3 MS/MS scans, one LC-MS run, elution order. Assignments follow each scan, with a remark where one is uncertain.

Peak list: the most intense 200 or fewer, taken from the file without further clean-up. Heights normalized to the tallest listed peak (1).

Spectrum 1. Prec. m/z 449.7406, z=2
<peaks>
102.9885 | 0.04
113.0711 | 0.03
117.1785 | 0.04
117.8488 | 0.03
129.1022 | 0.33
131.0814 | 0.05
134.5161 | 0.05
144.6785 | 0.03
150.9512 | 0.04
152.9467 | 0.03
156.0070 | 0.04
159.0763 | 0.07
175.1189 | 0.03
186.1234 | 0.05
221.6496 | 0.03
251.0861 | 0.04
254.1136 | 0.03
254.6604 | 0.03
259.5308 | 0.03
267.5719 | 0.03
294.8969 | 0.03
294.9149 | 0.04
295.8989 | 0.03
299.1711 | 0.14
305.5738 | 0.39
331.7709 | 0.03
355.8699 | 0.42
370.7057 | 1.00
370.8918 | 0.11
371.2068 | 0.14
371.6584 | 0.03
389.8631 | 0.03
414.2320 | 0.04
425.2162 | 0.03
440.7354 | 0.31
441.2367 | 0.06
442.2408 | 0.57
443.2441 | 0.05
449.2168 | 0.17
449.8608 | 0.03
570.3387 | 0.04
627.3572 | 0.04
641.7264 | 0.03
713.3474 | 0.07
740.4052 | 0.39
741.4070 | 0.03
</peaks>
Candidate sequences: {"GTP(ox)GKP(ox)GPR": 0.70}
Measured neutral mass: 897.467 Da
Peak assignments: 131.0814 is a2+, 159.0763 is b2+, 175.1189 is y1+, 186.1234 is internal-GK, 254.1136 is b3-H2O+, 299.1711 is internal-P(ox)GK, 370.7057 is y7++, 371.2068 is y7++ M+1, 425.2162 is y4-NH3+, 440.7354 is p-H2O++, 441.2367 is p-H2O++ M+1, 442.2408 is y4+, 443.2441 is y4+ M+1, 570.3387 is y5+, 627.3572 is y6+, 740.4052 is y7+, 741.4070 is y7+ M+1

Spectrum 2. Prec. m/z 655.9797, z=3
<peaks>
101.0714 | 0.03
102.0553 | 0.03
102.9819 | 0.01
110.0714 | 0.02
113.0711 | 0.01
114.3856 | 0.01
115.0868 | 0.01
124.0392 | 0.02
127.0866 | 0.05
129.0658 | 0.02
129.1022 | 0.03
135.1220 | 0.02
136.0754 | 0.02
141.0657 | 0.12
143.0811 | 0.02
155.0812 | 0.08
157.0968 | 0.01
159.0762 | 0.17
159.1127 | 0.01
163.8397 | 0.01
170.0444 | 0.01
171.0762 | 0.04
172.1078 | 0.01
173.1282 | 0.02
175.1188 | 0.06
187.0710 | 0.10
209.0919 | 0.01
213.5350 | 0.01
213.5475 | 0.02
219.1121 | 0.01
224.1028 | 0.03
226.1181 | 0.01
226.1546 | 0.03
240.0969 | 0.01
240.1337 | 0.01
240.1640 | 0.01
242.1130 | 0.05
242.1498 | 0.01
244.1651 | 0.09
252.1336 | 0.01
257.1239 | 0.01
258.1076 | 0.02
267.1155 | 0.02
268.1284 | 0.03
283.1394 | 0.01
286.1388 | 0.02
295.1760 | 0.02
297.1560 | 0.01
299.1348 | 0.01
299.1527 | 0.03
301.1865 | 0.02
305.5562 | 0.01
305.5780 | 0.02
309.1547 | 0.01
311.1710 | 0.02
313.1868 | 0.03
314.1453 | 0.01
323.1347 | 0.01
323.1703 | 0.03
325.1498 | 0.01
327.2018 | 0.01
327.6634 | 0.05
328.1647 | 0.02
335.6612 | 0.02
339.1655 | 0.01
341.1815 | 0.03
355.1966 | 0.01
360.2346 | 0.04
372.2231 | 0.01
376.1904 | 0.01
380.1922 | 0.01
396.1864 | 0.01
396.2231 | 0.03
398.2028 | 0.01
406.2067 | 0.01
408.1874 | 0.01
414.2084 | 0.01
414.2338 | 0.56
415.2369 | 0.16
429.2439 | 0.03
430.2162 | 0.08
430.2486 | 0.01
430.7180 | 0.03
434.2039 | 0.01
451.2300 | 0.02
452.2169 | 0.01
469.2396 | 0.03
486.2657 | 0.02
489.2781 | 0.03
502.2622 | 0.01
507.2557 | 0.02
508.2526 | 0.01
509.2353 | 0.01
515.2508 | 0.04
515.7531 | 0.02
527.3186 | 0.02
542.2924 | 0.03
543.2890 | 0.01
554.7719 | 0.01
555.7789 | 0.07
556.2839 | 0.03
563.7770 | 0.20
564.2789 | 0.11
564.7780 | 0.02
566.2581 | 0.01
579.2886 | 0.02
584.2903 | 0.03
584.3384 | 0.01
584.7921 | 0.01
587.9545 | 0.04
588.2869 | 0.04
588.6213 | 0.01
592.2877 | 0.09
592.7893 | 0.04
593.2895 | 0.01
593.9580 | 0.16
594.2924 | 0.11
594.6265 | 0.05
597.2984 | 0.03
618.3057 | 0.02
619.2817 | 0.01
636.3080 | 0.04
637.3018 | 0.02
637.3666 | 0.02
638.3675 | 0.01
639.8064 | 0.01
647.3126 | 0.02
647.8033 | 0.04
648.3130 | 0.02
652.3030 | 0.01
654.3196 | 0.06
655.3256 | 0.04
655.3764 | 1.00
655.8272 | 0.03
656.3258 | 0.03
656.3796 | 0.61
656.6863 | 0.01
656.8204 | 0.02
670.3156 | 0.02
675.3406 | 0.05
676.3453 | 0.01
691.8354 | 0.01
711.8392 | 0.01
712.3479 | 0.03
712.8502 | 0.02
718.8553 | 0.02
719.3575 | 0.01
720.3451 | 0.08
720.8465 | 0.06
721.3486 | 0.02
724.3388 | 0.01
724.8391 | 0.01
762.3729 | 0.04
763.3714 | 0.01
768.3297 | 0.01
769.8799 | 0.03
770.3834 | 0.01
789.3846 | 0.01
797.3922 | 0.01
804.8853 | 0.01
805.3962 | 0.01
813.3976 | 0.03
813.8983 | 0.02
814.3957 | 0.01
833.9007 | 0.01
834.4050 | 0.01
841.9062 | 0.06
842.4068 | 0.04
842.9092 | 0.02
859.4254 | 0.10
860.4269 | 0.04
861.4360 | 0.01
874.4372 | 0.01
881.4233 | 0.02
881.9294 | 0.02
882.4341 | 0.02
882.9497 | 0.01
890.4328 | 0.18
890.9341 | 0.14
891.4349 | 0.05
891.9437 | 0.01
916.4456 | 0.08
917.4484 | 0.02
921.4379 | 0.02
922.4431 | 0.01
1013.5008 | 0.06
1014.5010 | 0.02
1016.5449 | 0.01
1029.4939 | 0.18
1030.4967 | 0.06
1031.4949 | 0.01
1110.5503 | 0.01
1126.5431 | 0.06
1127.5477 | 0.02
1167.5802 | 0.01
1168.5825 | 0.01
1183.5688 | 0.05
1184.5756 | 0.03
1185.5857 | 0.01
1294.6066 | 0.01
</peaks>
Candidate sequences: {"GEPGSVGAQGPP(ox)GPSGEEGKR": 0.75}
Measured neutral mass: 1964.917 Da
Peak assignments: 101.0714 is imm(Q), 102.0553 is imm(E), 127.0866 is internal-PG-CO, 129.0658 is internal-GA, 129.1022 is internal-VG-CO, 143.0811 is internal-P(ox)G-CO, 155.0812 is internal-PG, 157.0968 is internal-VG, 159.0762 is a2+, 171.0762 is internal-P(ox)G, 172.1078 is y3-NH3++, 175.1188 is y1+, 187.0710 is b2+, 224.1028 is internal-PGS-H2O, 242.1130 is internal-PGS, 257.1239 is internal-GAQ, 268.1284 is internal-GPP(ox), 283.1394 is internal-QGP, 299.1348 is internal-GPSG, 314.1453 is internal-GAQG, 323.1347 is b4-H2O+, 325.1498 is internal-GPP(ox)G, 341.1815 is internal-PGSV, 360.2346 is y3+, 396.1864 is internal-QGPP(ox), 398.2028 is internal-PGSVG, 430.2162 is y8++, 430.7180 is y8++ M+1, 469.2396 is internal-PGSVGA, 489.2781 is y4+, 509.2353 is b6-H2O+, 515.2508 is y10++, 515.7531 is y10++ M+1, 554.7719 is y11-H2O++, 563.7770 is y11++, 564.2789 is y11++ M+1, 564.7780 is y11++ M+2, 566.2581 is b7-H2O+, 592.2877 is y12++, 592.7893 is y12++ M+1, 593.2895 is y12++ M+2, 593.9580 is y19+++, 594.2924 is y19+++ M+1, 594.6265 is y19+++ M+2, 647.3126 is y13-H2O++, 647.8033 is y13-NH3++, 675.3406 is y6+, 676.3453 is y6+ M+1, 691.8354 is y14++, 711.8392 is y15-NH3++, 720.3451 is y15++, 720.8465 is y15++ M+1, 721.3486 is y15++ M+2, 762.3729 is y7+, 763.3714 is y7+ M+1, 769.8799 is y16++, 770.3834 is y16++ M+1, 804.8853 is y17-NH3++, 813.3976 is y17++, 813.8983 is y17++ M+1, 814.3957 is y17++ M+2, 841.9062 is y18++, 842.4068 is y18++ M+1, 842.9092 is y18++ M+2, 859.4254 is y8+, 860.4269 is y8+ M+1, 861.4360 is y8+ M+2, 881.4233 is y19-H2O++, 881.9294 is y19-H2O++ M+1, 882.4341 is y19-H2O++ M+2, 890.4328 is y19++, 890.9341 is y19++ M+1, 891.4349 is y19++ M+2, 891.9437 is y19++ M+3, 916.4456 is y9+, 917.4484 is y9+ M+1, 1029.4939 is y10+, 1030.4967 is y10+ M+1, 1031.4949 is y10+ M+2, 1126.5431 is y11+, 1127.5477 is y11+ M+1, 1183.5688 is y12+, 1184.5756 is y12+ M+1, 1185.5857 is y12+ M+2, 1294.6066 is y13-NH3+

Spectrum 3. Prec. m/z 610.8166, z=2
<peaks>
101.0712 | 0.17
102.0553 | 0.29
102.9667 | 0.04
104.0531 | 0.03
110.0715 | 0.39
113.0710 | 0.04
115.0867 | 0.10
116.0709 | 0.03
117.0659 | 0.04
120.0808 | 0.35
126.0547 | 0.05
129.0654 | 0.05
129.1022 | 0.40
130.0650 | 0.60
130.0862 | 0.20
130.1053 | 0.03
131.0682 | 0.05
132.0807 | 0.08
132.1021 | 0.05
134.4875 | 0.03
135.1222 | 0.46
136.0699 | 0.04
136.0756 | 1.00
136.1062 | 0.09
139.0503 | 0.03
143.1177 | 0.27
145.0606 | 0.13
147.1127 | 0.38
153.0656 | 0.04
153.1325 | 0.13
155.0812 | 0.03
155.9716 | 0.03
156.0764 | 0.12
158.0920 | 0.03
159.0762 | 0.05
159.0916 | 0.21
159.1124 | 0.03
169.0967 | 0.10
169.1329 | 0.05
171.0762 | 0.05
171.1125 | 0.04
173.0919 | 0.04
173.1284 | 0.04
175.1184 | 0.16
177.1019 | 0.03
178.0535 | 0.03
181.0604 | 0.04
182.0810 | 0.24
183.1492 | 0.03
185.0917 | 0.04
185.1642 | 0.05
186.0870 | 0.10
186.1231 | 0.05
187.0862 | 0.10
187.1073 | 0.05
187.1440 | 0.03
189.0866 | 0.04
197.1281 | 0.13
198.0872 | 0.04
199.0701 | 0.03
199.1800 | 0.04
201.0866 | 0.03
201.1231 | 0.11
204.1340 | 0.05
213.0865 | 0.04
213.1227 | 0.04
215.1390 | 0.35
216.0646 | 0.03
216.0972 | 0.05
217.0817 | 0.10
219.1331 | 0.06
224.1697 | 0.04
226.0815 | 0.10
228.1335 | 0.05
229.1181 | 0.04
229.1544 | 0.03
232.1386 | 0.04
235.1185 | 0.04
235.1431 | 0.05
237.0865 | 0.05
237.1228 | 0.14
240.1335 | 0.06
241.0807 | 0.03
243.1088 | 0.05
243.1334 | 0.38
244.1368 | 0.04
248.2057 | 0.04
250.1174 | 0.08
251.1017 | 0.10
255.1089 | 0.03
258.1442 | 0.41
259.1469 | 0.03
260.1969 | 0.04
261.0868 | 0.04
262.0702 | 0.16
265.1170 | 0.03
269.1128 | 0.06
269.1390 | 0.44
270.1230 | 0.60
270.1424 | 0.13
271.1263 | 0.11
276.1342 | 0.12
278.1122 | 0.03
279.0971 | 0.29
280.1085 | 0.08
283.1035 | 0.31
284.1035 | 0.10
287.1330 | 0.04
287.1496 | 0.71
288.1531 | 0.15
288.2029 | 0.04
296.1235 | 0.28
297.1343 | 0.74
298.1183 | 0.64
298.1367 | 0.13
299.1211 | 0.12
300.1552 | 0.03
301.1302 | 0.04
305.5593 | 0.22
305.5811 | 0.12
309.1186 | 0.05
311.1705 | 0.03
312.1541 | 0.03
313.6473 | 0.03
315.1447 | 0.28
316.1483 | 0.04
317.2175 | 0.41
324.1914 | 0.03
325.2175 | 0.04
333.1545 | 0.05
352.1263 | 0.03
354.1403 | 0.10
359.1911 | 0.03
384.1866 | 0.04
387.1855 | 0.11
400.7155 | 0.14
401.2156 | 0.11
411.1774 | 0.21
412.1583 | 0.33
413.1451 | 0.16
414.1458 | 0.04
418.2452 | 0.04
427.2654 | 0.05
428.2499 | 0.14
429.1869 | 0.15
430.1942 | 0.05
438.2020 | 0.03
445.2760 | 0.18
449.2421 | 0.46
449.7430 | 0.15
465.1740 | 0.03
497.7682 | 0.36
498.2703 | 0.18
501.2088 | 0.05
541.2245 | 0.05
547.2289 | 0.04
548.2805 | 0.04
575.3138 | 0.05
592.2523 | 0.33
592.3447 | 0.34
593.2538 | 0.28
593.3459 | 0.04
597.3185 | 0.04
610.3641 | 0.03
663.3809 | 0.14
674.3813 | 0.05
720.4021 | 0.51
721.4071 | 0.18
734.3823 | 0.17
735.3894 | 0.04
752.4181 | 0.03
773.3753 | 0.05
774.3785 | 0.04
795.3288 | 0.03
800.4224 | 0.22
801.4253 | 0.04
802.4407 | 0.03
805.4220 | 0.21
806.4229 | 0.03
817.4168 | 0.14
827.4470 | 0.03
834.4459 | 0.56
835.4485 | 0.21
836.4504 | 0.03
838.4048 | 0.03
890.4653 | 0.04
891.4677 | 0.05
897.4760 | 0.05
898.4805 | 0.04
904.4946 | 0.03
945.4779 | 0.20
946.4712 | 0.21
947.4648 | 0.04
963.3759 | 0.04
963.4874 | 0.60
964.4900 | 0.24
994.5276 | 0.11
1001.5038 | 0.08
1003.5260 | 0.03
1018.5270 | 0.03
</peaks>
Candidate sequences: {"SGIENGAFQGLK": 0.99}
Molecular formula: C53H85N15O18
Precursor error: -0.9 ppm
Measured neutral mass: 1219.619 Da
Stretches of unproven order: S1-G2
Peak assignments: 101.0712 is imm(Q), 102.0553 is imm(E), 117.0659 is a2+, 120.0808 is imm(F), 129.1022 is y1-H2O+, 130.0862 is y1-NH3+, 130.1053 is y1-H2O+ M+1, 145.0606 is b2+, 147.1127 is y1+, 240.1335 is b3-H2O+, 243.1088 is internal-NGA, 258.1442 is b3+, 259.1469 is b3+ M+1, 260.1969 is y2+, 276.1342 is internal-GAF, 300.1552 is internal-GIE, 317.2175 is y3+, 333.1545 is internal-FQG, 359.1911 is a4+, 387.1855 is b4+, 427.2654 is y4-H2O+, 428.2499 is y4-NH3+, 445.2760 is y4+, 541.2245 is b6-NH3+, 575.3138 is y5-NH3+, 592.3447 is y5+, 593.3459 is y5+ M+1, 663.3809 is y6+, 720.4021 is y7+, 721.4071 is y7+ M+1, 817.4168 is y8-NH3+, 834.4459 is y8+, 835.4485 is y8+ M+1, 836.4504 is y8+ M+2, 945.4779 is y9-H2O+, 963.4874 is y9+, 964.4900 is y9+ M+1

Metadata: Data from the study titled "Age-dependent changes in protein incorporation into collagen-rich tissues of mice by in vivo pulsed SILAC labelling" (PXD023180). organism=Mus musculus. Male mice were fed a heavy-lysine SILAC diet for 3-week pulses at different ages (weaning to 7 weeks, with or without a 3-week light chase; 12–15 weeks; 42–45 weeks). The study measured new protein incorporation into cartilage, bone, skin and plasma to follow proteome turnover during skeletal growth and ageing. Sample conditions: treatment: pulsed SILAC heavy lysine diet. The digesting enzyme was trypsin. These are HCD spectra.